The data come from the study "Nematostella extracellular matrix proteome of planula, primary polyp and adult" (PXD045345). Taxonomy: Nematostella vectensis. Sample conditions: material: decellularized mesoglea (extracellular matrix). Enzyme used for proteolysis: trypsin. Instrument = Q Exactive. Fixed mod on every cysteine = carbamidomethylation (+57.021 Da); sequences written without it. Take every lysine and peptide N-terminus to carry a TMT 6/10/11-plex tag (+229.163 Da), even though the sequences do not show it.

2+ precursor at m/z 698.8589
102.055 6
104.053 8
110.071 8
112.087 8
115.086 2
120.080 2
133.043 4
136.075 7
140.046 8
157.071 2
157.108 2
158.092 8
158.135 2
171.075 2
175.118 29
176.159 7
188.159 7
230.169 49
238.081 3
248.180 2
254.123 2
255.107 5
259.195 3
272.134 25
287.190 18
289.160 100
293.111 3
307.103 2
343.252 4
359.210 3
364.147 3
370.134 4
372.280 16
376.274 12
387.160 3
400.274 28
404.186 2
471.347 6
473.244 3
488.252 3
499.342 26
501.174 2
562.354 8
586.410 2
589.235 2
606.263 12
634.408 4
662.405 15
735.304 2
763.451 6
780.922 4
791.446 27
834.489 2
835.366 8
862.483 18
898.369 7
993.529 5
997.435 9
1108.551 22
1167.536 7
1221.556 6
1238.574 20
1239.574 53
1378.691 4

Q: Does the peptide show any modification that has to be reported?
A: The answer is no.

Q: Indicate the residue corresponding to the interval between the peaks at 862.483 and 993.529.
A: For a gap of 131.046, the match is methionine (M), with residue mass 131.040.

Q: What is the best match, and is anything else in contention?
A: GIVYEAMDNR
Conf.: near certain

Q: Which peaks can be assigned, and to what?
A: y1 at 175.118 | y2 at 289.160 | y3 at 404.186 | y5 at 606.263 | y6 at 735.304 | y7 at 898.369 | y8 at 997.435 | b1 at 287.190 | b2 at 400.274 | b3 at 499.342 | b4 at 662.405 | b5 at 791.446 | b6 at 862.483 | b7 at 993.529 | b8 at 1108.551 | y1-18 at 157.108 | y1-17 at 158.092 | y2-17 at 272.134 | y3-17 at 387.160 | y5-17 at 589.235 | a1 at 259.195 | a2 at 372.280 | a3 at 471.347 | a4 at 634.408 | a5 at 763.451 | a6 at 834.489 | int. YE at 293.111 | int. YEA at 364.147 | immonium E at 102.055 | immonium M at 104.053 | immonium R-17 at 112.087 | immonium Y at 136.075 | tag ion at 230.169

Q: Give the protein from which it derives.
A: Cell division cycle protein 16 homolog (NEMVEDRAFT_v1g181564, A7RT01), residues 133 to 142.